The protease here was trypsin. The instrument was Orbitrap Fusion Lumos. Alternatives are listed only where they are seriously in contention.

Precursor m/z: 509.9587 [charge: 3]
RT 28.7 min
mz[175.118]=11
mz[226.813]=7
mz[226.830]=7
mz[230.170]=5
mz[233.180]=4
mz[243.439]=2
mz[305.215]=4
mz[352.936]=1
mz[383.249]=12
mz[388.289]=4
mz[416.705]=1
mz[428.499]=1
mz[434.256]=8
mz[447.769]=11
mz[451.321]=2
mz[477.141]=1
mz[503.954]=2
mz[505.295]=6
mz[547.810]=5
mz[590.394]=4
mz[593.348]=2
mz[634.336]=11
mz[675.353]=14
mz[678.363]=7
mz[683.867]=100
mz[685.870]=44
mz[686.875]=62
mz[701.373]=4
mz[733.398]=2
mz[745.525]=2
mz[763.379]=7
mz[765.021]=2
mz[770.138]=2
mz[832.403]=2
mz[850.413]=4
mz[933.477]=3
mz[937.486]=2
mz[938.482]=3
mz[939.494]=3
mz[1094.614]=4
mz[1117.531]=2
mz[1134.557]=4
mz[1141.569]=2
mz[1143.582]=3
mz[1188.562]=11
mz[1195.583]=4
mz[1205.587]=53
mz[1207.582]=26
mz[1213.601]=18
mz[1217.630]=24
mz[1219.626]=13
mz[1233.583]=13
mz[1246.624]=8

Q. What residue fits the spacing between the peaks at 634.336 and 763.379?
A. The distance between the peaks is 129.043, which fits the residue mass of glutamate (E), 129.043.

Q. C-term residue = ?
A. Arginine, i.e. R.

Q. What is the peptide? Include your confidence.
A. (tmtpro)-EAEESAK(tmtpro)R
Posterior probability: 99%
Other contenders: n/a

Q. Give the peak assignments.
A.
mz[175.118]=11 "y1"
mz[226.813]=7 "?"
mz[226.830]=7 "?"
mz[230.170]=5 "?"
mz[233.180]=4 "?"
mz[243.439]=2 "?"
mz[305.215]=4 "cleaved tag"
mz[352.936]=1 "?"
mz[383.249]=12 "y4++"
mz[388.289]=4 "?"
mz[416.705]=1 "?"
mz[428.499]=1 "?"
mz[434.256]=8 "b1"
mz[447.769]=11 "y5++"
mz[451.321]=2 "?"
mz[477.141]=1 "?"
mz[503.954]=2 "prec-H2O+++"
mz[505.295]=6 "b2"
mz[547.810]=5 "y7++"
mz[590.394]=4 "y2-NH3"
mz[593.348]=2 "?"
mz[634.336]=11 "b3"
mz[675.353]=14 "?"
mz[678.363]=7 "?"
mz[683.867]=100 "?"
mz[685.870]=44 "?"
mz[686.875]=62 "?"
mz[701.373]=4 "?"
mz[733.398]=2 "?"
mz[745.525]=2 "?"
mz[763.379]=7 "b4"
mz[765.021]=2 "?"
mz[770.138]=2 "?"
mz[832.403]=2 "b5-H2O"
mz[850.413]=4 "b5"
mz[933.477]=3 "?"
mz[937.486]=2 "?"
mz[938.482]=3 "?"
mz[939.494]=3 "?"
mz[1094.614]=4 "y7"
mz[1117.531]=2 "?"
mz[1134.557]=4 "?"
mz[1141.569]=2 "?"
mz[1143.582]=3 "?"
mz[1188.562]=11 "?"
mz[1195.583]=4 "?"
mz[1205.587]=53 "?"
mz[1207.582]=26 "?"
mz[1213.601]=18 "?"
mz[1217.630]=24 "?"
mz[1219.626]=13 "?"
mz[1233.583]=13 "?"
mz[1246.624]=8 "?"

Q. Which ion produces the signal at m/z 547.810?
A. The ion y7++ accounts for m/z 547.810: the last 7 residues (AEESAKR), charge 2+.

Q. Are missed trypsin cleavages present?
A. Number missed: 1, directly after K7.

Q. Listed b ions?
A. b1, b2, b3, b4 and b5.

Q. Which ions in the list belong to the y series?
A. y1, y4, y5 and y7.